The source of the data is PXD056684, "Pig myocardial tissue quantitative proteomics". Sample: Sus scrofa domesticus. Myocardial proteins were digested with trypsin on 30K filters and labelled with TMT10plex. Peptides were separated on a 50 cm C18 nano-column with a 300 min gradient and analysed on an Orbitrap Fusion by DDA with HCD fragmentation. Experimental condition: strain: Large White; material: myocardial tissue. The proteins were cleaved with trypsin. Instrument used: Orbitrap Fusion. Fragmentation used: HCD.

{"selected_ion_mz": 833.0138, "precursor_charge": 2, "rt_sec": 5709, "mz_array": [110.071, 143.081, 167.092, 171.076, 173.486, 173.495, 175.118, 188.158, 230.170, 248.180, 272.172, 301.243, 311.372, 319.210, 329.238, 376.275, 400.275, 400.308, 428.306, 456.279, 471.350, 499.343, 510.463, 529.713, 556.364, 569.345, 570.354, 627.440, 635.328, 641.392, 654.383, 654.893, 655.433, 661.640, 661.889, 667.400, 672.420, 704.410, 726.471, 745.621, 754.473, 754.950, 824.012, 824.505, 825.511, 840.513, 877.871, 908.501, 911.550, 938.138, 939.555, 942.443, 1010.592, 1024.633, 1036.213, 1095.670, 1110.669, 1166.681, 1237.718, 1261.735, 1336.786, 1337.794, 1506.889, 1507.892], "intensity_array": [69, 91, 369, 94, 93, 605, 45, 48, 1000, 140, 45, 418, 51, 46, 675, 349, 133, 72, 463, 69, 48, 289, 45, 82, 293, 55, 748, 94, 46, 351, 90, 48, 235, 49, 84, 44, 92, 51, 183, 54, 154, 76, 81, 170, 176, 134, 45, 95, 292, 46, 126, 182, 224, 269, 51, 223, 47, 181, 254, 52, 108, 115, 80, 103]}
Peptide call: [+229.1629]-VVAGVANALAH[+57.0215]K[+229.1629] (strong, 90%)
Theoretical neutral mass: 1664.0139 Da; Error: -0.5 ppm; Backbone bonds with an ion: 11 of 11; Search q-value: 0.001; Observed mass: 1664.013 Da
Marked peaks:
mz,ion
110.071,immonium H
230.170,whole tag
301.243,a1
329.238,b1
376.275,y1
400.308,a2
428.306,b2
471.350,a3
499.343,b3
556.364,b4
570.354,y2
627.440,a5
641.392,y3
655.433,b5
726.471,b6
754.473,y4
824.012,prec-18^2+
824.505,prec-17^2+
825.511,y5
840.513,b7
911.550,b8
939.555,y6
1010.592,y7
1024.633,b9
1095.670,b10
1166.681,y9
1237.718,y10
1336.786,y11
1337.794,y11 M+1